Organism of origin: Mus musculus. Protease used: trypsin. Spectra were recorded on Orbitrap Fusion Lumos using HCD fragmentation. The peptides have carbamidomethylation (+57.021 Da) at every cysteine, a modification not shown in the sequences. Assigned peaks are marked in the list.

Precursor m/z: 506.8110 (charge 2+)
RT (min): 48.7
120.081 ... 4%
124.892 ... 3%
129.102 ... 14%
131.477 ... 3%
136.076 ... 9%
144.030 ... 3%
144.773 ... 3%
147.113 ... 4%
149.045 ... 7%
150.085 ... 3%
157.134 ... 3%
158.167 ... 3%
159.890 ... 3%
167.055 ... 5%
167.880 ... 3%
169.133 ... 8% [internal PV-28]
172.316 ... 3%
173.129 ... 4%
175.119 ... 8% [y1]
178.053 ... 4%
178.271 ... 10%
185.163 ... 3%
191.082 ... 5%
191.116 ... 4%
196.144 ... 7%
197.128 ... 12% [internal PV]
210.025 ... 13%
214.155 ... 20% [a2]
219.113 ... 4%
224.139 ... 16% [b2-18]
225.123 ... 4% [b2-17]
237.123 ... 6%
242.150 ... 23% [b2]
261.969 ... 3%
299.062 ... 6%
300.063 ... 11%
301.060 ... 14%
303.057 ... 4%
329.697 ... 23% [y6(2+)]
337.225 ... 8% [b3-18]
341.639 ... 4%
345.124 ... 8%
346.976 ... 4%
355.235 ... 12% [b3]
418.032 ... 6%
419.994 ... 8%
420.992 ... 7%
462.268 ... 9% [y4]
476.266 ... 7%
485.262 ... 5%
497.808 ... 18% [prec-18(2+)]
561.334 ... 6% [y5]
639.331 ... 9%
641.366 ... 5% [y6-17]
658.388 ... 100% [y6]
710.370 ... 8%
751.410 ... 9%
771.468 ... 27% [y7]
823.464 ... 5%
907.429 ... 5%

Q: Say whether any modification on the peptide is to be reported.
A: None.

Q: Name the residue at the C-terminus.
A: That is arginine (R).

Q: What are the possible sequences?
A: QLIPVSSLR (confident)

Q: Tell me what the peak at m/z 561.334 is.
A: m/z 561.334 is due to y5, that is, the last 5 residues (VSSLR), charge 1+.

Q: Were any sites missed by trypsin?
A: Missed cleavages: none.